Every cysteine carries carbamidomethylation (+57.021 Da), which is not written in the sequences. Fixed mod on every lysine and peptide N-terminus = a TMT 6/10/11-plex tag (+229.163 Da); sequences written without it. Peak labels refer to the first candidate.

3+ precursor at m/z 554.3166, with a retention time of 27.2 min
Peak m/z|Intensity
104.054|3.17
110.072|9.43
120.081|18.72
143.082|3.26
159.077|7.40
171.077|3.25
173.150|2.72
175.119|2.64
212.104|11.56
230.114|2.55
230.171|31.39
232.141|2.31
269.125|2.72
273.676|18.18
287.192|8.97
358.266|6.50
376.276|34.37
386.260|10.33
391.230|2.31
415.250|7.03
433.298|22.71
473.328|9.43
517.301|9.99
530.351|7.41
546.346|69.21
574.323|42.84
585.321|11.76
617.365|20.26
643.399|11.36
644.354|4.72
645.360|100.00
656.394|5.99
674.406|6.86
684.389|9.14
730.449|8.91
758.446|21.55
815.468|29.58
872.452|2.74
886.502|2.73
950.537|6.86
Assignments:
| m/z | ion |
|---|---|
| 376.28 | y1 |
| 433.30 | y2 |
| 546.35 | y3 |
| 273.68 | y3^2+ |
| 674.41 | y5 |
| 287.19 | b1 |
| 386.26 | b2 |
| 517.30 | b3 |
| 574.32 | b4 |
| 645.36 | b5 |
| 758.45 | b6 |
| 815.47 | b7 |
| 886.50 | b8 |
| 358.27 | a2 |
| 617.37 | a5 |
| 730.45 | a6 |
| 143.08 | int P(ox)G-CO |
| 159.08 | int TG |
| 171.08 | int P(ox)G |
| 212.10 | int GAT-H2O |
| 230.11 | int GAT |
| 104.05 | immonium M |
| 230.17 | cleaved tag |
Plausible peptides:
1) GVMGAIGATGAP(ox)GK (probable, 90%)
Formula: C66[13C]8H127N17[15N]2O21S
Precursor error: -6.3 ppm
Precursor neutral mass: 1659.928 Da

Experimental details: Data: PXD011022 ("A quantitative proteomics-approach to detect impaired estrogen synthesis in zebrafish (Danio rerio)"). Sample source (organism): Danio rerio. Zebrafish were exposed for 21 days to the aromatase inhibitor fadrozole at 0, 0.1, 1 and 10 µg/L in a fish short-term reproduction assay to link aromatase inhibition with reproductive effects. Liver and gonad proteomes of each sex were quantified by TMT-6plex, with the dose groups and replicates pooled into one multiplexed run per tissue. Experimental condition: material: testis; time: 21 days exposure. Protein digestion was performed with trypsin. Data acquired on Q Exactive.